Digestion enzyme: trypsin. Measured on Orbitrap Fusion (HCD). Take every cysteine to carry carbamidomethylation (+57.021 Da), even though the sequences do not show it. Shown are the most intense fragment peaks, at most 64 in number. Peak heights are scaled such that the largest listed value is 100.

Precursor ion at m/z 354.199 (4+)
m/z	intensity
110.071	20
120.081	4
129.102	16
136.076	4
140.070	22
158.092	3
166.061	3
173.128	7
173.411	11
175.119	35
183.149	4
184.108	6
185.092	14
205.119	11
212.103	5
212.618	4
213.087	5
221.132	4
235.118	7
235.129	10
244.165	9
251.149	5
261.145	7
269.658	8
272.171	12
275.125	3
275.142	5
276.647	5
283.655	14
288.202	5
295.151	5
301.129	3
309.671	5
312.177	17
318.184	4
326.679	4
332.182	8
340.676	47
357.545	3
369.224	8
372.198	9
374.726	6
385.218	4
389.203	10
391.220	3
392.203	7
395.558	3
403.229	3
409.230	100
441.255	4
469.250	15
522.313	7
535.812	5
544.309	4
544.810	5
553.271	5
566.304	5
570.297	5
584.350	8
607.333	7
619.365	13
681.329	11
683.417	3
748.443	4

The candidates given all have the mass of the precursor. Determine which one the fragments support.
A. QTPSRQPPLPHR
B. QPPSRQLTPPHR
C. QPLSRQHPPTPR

Answer: A (QTPSRQPPLPHR).

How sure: near certain
Ion assignments: 409.230 = y3, 340.676 = b6-H2O++, 175.119 = y1, 110.071 = Imm-H, 312.177 = y2, 469.250 = internal-PSRQ, 185.092 = internal-PS, 619.365 = y5, 681.329 = b6-NH3, 205.119 = y3++, 389.203 = b7-H2O++, 372.198 = internal-SRQ, 392.203 = y3-NH3, 235.118 = internal-PH, 522.313 = y4, 570.297 = b5, 553.271 = b5-NH3, 295.151 = y2-NH3, 212.103 = b2-H2O, 276.647 = b5-H2O++, 213.087 = b2-NH3, 566.304 = internal-PSRQP, 544.810 = y9++ isotope, 544.309 = y9++, 391.220 = y3-H2O, 158.092 = y1-NH3, 395.558 = y10+++